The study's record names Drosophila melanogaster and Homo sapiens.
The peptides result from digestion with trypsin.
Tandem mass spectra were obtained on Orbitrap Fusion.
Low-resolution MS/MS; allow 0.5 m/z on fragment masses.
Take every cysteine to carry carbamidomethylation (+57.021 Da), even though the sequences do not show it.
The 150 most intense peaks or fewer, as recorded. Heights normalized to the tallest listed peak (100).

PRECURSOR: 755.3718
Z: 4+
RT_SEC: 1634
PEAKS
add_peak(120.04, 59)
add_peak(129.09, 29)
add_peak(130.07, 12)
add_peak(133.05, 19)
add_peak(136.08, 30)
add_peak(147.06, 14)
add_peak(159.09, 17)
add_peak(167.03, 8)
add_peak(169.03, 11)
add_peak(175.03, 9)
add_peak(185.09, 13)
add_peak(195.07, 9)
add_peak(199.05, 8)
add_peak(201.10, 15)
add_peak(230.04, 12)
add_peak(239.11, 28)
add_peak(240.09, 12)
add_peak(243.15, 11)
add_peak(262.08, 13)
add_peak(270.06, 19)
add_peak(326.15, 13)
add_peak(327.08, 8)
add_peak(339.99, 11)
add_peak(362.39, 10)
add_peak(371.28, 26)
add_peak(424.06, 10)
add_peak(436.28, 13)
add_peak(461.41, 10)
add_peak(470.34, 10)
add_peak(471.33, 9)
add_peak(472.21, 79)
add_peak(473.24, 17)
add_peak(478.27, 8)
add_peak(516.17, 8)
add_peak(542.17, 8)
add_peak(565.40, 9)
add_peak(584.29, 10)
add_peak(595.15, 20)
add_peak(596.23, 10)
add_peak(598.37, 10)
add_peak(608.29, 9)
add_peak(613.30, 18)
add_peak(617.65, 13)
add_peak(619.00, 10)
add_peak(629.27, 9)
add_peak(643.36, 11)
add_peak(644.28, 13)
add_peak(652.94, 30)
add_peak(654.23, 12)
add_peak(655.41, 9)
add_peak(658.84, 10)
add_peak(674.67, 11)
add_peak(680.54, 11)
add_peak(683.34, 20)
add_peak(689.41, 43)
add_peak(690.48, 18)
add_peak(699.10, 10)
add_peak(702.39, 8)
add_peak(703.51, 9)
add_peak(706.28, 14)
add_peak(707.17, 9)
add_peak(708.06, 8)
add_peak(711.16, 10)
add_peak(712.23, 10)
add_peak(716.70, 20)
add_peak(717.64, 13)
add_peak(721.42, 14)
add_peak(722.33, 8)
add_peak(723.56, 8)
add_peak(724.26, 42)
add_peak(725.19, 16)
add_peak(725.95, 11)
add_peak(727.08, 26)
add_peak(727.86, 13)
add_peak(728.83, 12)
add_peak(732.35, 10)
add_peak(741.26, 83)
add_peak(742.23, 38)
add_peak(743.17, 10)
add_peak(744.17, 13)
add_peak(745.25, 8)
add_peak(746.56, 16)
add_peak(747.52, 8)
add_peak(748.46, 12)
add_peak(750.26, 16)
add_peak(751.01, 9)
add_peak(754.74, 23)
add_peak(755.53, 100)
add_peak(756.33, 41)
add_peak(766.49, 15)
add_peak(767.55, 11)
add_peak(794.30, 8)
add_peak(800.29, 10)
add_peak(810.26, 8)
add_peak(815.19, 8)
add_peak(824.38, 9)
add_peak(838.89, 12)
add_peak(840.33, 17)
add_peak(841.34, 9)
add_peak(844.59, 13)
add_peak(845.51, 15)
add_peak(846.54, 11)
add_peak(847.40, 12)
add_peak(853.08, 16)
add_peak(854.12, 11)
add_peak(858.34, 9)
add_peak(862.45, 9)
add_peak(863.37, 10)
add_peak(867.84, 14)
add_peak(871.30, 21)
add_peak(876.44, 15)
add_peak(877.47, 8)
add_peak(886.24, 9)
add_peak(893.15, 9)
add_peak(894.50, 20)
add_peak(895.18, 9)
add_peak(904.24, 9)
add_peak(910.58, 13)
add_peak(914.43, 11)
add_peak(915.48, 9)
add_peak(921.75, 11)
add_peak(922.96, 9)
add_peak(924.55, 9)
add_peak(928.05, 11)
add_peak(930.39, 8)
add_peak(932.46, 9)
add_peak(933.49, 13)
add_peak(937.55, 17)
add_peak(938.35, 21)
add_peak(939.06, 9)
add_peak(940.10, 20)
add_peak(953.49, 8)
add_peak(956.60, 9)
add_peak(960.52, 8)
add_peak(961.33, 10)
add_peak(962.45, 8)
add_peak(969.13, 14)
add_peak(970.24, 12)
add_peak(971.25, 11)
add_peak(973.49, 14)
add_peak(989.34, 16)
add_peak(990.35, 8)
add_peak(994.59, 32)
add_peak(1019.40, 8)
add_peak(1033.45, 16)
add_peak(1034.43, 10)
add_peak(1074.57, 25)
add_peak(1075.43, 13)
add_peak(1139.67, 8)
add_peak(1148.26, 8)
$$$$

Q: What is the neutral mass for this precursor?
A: 3017.458 Da, i.e. (m/z − 1.00728) × 4.

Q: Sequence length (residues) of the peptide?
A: It contains 26 residues.

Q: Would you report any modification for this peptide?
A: No modifications to list.

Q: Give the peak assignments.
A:
147.06 y1 +K
262.08 y2 +D
472.21 y4 +PL
644.28 y6 +GD
741.26 y7 +P
371.28 y7^2
840.33 y8 +V
953.49 y9 +I
894.50 y15^2
994.59 y17^2 +LS
1074.57 y18^2 +C
239.11 b2 +TH
339.99 b3 +T
724.26 b7
871.30 b8 +F
876.44 b15^2
1033.45 b17^2 +WQ
689.41 b17^3
727.08 b18^3 +I
129.09 y1-H2O
706.28 b7-H2O
120.04 Imm-F
159.09 Imm-W
473.24 y4+i
725.19 b7+i
742.23 y7+i
841.34 y8+i

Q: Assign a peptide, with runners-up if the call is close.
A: THTQGQAFCLSVFHHWQIVPGDPLDK
Reliability: very strong, 99%

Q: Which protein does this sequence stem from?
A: 116 kDa U5 small nuclear ribonucleoprotein component (Dmel\CG4849, Q9VAX8, Drosophila melanogaster), residues 892 to 917.

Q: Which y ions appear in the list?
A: y1, y2, y4, y6, y7, y8, y9, y15, y17 and y18.